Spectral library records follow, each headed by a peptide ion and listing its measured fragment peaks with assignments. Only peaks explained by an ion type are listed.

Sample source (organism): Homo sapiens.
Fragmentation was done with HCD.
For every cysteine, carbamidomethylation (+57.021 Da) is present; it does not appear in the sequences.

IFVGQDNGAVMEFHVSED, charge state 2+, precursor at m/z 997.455
```
'1634.665','189' [y15]
'1449.588','45' [y13]
'1334.565','120' [y12]
'1220.528','129' [y11]
'1092.468','133' [y9]
'993.404','293' [y8]
'862.363','141' [y7]
'733.313','205' [y6]
'586.246','212' [y5]
'545.217','44' [int. MEFH]
'513.247','58' [int. EFHV]
'432.225','35' [int. FVGQ]
'414.179','54' [int. EFH]
'400.183','61' [int. VGQD]
'384.202','54' [int. FHV]
'360.228','124' [b3]
'358.136','43' [int. QDN]
'285.158','54' [int. VGQ]
'261.160','999' [b2]
'247.144','50' [int. FV]
'243.109','30' [int. NGA]
'237.135','53' [int. HV]
'233.165','745' [a2]
'219.149','40' [int. FV-CO]
'217.082','35' [int. SE]
'186.087','27' [int. GQ]
'120.081','297' [imm F]
'110.072','124' [imm H]
```
Estimated probability: 99%